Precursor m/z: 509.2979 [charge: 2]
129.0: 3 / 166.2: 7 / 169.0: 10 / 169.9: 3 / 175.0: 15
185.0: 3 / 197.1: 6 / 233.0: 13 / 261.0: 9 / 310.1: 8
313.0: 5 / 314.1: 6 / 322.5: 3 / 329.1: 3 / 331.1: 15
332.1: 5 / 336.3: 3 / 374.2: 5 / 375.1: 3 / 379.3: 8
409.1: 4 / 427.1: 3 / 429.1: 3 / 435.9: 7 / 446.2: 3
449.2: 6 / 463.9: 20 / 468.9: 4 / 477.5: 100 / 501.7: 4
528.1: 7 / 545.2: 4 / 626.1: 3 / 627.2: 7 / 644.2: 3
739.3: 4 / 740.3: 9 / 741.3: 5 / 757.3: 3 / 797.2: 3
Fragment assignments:
175.0 → y_1 +R
331.1 → y_2 +R
446.2 → y_3 +D
545.2 → y_4 +V
757.3 → y_6 +LV
379.3 → y_6^2
435.9 → y_7^2 +I
261.0 → b_2 +M[+15.9949]I
374.2 → b_3 +L
429.1 → y_3-17
528.1 → y_4-17
740.3 → y_6-17
233.0 → a_2
741.3 → y_6-17 M+1
Peptide candidates:
- M[+15.9949]ILVVDRR (confident, 99%)
Formula: C43H80N14O12S | Calculated mass: 1016.5801 Da | Cleavages seen: 7 of 7 | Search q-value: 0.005 | Source protein: Laminin subunit alpha-4 (LAMA4, Q16363) | Protein positions: 1149-1156 | Measured neutral mass: 1016.581 Da

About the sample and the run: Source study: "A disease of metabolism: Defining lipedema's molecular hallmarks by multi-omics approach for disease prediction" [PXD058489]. Source species: Homo sapiens. The sample: run type: fraction series; material: subcutaneous adipose tissue; fraction: gel slice 1. Digestion of the proteins employed trypsin. The data come from Orbitrap Fusion Lumos. Expect fragment mass errors of up to 0.5 m/z.